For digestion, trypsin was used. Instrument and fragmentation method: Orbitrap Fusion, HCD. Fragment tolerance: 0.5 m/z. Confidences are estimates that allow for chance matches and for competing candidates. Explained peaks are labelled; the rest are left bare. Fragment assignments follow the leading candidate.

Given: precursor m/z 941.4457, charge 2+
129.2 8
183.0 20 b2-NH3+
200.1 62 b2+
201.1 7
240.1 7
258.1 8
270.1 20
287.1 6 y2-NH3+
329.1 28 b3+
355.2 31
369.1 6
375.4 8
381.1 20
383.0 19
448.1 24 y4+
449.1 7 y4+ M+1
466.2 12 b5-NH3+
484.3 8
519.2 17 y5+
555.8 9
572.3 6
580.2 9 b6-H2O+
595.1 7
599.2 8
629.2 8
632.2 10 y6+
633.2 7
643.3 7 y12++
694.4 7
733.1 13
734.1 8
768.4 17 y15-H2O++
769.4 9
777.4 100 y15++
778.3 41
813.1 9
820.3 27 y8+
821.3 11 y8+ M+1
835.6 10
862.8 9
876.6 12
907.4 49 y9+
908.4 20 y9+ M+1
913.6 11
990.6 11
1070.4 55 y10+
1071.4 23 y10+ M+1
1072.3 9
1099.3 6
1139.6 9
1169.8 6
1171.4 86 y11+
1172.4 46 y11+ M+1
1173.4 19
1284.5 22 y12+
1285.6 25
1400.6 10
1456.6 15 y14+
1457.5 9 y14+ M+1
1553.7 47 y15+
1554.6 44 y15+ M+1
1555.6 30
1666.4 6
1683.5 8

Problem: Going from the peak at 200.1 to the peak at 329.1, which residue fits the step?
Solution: A difference of 129.0 is observed; it matches glutamate (E), residue mass 129.0.

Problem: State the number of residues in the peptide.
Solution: It has 18 residues.

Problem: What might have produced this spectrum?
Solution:
* AQEPGDITYSSTLAGSER (very high)

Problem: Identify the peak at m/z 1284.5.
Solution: m/z 1284.5: y12+, the last 12 residues (ITYSSTLAGSER), charge 1+.

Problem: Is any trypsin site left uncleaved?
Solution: No missed cleavages.

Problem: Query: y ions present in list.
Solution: y4, y5, y6, y8, y9, y10, y11, y12, y14 and y15.